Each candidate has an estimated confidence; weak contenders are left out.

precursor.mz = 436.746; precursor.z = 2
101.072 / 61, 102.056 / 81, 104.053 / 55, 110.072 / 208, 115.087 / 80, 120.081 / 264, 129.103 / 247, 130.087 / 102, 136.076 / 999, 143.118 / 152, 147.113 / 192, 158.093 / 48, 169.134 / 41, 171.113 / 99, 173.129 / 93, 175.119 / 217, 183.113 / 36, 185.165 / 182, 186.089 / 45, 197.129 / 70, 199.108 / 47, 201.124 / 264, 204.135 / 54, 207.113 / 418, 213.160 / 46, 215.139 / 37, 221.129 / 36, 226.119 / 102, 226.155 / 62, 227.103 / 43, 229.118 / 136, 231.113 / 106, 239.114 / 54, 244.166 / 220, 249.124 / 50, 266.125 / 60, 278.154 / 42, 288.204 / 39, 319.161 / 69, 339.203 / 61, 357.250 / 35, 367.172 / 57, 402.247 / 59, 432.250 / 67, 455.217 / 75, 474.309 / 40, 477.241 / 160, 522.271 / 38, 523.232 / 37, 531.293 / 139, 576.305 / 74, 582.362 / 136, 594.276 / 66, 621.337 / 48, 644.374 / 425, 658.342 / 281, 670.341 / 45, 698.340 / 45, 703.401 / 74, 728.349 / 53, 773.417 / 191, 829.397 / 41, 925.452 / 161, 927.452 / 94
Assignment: VELENLR (high)
Modified residues: none
Molecular formula: C37H65N11O13
Theoretical neutral mass: 871.4763 Da
Explained intensity: 21%
Backbone bonds with an ion: 6 of 6
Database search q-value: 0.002
Protein's organism: Trypanosoma brucei
Fragment assignments:
101.072 / 61 <?>, 102.056 / 81 <imm E>, 104.053 / 55 <?>, 110.072 / 208 <?>, 115.087 / 80 <?>, 120.081 / 264 <?>, 129.103 / 247 <?>, 130.087 / 102 <?>, 136.076 / 999 <?>, 143.118 / 152 <?>, 147.113 / 192 <?>, 158.093 / 48 <y1-NH3>, 169.134 / 41 <?>, 171.113 / 99 <?>, 173.129 / 93 <?>, 175.119 / 217 <y1>, 183.113 / 36 <?>, 185.165 / 182 <?>, 186.089 / 45 <?>, 197.129 / 70 <?>, 199.108 / 47 <?>, 201.124 / 264 <a2>, 204.135 / 54 <?>, 207.113 / 418 <?>, 213.160 / 46 <?>, 215.139 / 37 <?>, 221.129 / 36 <?>, 226.119 / 102 <?>, 226.155 / 62 <?>, 227.103 / 43 <?>, 229.118 / 136 <b2>, 231.113 / 106 <?>, 239.114 / 54 <?>, 244.166 / 220 <?>, 249.124 / 50 <?>, 266.125 / 60 <?>, 278.154 / 42 <?>, 288.204 / 39 <y2>, 319.161 / 69 <?>, 339.203 / 61 <?>, 357.250 / 35 <?>, 367.172 / 57 <?>, 402.247 / 59 <y3>, 432.250 / 67 <?>, 455.217 / 75 <?>, 474.309 / 40 <?>, 477.241 / 160 <?>, 522.271 / 38 <?>, 523.232 / 37 <?>, 531.293 / 139 <y4>, 576.305 / 74 <?>, 582.362 / 136 <?>, 594.276 / 66 <?>, 621.337 / 48 <?>, 644.374 / 425 <y5>, 658.342 / 281 <?>, 670.341 / 45 <?>, 698.340 / 45 <?>, 703.401 / 74 <?>, 728.349 / 53 <?>, 773.417 / 191 <y6>, 829.397 / 41 <?>, 925.452 / 161 <?>, 927.452 / 94 <?>

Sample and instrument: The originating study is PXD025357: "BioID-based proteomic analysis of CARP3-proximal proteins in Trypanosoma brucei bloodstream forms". Organism: Trypanosoma brucei. Sample details: material: cells; time: bloodstream form. Digested with trypsin. Spectra were acquired on Q Exactive. Note that fragments of known charge are reported as if singly charged.